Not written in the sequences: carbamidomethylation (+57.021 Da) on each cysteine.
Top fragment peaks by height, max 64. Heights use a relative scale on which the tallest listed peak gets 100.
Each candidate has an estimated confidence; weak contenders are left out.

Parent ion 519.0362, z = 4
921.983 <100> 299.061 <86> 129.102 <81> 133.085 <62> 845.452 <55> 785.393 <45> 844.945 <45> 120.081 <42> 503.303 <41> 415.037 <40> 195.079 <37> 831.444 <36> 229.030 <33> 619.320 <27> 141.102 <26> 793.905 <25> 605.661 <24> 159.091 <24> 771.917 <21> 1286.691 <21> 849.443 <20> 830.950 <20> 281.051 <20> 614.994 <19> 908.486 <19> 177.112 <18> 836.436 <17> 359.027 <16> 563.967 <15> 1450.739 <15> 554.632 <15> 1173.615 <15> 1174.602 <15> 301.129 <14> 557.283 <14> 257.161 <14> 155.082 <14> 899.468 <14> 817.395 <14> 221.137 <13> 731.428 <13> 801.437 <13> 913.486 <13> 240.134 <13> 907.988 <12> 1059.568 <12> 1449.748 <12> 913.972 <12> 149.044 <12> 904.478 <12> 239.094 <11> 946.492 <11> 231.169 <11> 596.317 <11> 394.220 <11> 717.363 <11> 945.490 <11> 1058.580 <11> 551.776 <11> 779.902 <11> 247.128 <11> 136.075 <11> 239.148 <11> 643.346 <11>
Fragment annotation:
ion	m/z
y2+ +LV	231.169
b2+ +KQ	257.161
b3+ +H	394.220
b4+ +Y	557.283
b6+ +ID	785.393
b13++	844.945
b15++ +PG	921.983
b15+++	614.994
b2-H2O+	239.148
b2-NH3+	240.134
b2-H2O++	120.081
b13-NH3++	836.436
imm Y	136.075
b13++ isotope	845.452
Rank 1: KQHYIDLKDRPFFPGLV, probability 0.90
Molecular formula: C99H149N25O24
Calculated mass: 2072.1207 Da
Intensity explained: 28%
Bond coverage: 6 of 16
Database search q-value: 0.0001
Neutral mass: 2072.116 Da
Residues whose order the peaks leave open: K1-Q2, I5-D6, L7-F13, P14-G15, L16-V17

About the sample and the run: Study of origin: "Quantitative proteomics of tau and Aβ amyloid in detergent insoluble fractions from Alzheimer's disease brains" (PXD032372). The sample comes from Homo sapiens. Recorded for this sample: material: frontal cortex; clinical group: Alzheimer's disease. Digestion protease: Lys-N. Fragmentation by HCD; spectra measured on Orbitrap Eclipse.